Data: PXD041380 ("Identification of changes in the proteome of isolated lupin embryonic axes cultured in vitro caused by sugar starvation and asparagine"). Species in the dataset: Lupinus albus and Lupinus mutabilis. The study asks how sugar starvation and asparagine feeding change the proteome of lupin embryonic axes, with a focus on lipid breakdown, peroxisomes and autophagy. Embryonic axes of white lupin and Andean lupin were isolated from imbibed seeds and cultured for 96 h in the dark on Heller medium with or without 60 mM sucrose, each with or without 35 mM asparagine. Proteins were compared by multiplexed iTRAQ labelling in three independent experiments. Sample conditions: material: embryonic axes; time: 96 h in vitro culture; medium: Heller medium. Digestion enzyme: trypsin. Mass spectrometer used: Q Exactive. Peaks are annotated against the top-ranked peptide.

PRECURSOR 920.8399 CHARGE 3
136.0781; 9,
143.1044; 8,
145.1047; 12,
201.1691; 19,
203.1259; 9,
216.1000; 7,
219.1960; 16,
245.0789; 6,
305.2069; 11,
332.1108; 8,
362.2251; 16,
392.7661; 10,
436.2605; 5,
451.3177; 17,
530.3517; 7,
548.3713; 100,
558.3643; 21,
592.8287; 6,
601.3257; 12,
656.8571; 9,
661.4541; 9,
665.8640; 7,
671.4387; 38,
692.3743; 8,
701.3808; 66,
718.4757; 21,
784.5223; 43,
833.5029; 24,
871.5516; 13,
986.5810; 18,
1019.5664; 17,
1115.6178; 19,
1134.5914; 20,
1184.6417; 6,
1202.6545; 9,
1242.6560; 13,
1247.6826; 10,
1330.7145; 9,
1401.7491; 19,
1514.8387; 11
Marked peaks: {"451.3177": "y1", "548.3713": "y2", "661.4541": "y3", "718.4757": "y4", "833.5029": "y5", "1019.5664": "y7", "671.4387": "b4", "784.5223": "b5", "871.5516": "b6", "986.5810": "b7", "1115.6178": "b8", "1202.6545": "b9", "1330.7145": "b10", "1401.7491": "b11", "1514.8387": "b12", "1184.6417": "b9-H2O", "245.0789": "int DE", "332.1108": "int SDE"}
Match: [iTRAQ8plex]-GPVLLSDESQALLNGEN[Deamidated]GLPK[iTRAQ8plex]
Confidence: 99%
Mods: an iTRAQ 8-plex tag on the N-terminus, deamidation on N17 and an iTRAQ 8-plex tag on K21; Formula: C107[13C]14H202N30[15N]2O40; Monoisotopic mass: 2759.5166 Da; Intensity explained: 56%; Residues the ladder does not order: G1-L4, L13-N14, G15-E16